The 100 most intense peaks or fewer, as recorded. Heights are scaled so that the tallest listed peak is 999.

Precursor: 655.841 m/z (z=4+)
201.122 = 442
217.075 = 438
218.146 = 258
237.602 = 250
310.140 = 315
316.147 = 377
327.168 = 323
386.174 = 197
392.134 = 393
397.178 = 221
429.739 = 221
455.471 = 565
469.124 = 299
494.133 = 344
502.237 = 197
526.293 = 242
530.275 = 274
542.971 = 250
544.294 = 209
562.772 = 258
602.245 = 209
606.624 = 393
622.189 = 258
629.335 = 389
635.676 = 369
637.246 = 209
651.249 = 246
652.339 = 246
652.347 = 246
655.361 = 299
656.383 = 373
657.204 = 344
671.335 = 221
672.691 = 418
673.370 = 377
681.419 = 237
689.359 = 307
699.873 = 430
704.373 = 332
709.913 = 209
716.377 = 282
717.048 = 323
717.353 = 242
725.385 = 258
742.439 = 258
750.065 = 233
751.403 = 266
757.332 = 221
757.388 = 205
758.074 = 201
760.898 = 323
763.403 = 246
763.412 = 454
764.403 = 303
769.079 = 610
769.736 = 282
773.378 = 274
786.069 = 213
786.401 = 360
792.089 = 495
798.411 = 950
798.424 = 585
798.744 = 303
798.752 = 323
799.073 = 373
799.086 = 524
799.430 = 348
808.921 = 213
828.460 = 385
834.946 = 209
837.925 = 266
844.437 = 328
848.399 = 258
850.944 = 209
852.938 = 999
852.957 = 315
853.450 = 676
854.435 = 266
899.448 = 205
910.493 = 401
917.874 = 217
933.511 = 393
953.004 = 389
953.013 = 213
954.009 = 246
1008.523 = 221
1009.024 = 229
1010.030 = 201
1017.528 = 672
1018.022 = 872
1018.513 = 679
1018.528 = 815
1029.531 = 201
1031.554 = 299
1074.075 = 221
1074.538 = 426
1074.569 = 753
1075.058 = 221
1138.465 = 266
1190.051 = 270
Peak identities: [(218.146, "y2 +KA"), (852.938, "y15 2+"), (953.004, "y17 2+ +SI"), (635.676, "y17 3+"), (1017.528, "y18 2+ +E"), (1074.075, "y19 2+ +L"), (716.377, "y19 3+"), (750.065, "y20 3+ +T"), (769.079, "y21 3+ +G"), (316.147, "b3 +DLS"), (763.403, "b21 3+"), (844.437, "b23 3+ +DK"), (773.378, "y7-NH3"), (1008.523, "y18-H2O 2+"), (201.122, "a2"), (1009.024, "y18-H2O 2+ M+1"), (1018.022, "y18 2+ M+1"), (1018.528, "y18 2+ M+2")]
Candidate sequences:
* DLSGTLESIPDKLKEFGNTLEDKA | strong, 90%
Calculated monoisotopic mass: 2619.3279 Da | Intensity explained: 23% | Bond coverage: 9 of 23 | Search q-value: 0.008 | Source protein: Apolipoprotein C-I (Apoc1, P34928) | Protein's organism: Mus musculus | Precursor neutral mass: 2619.335 Da | Order taken from the database: D1-S3, S8-I9, P10-E21

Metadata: Organism(s): Mus musculus. Sample details: material: plasma; extract: endogenous peptide extract. Enzyme field: none; sample not digested. Recorded on timsTOF HT.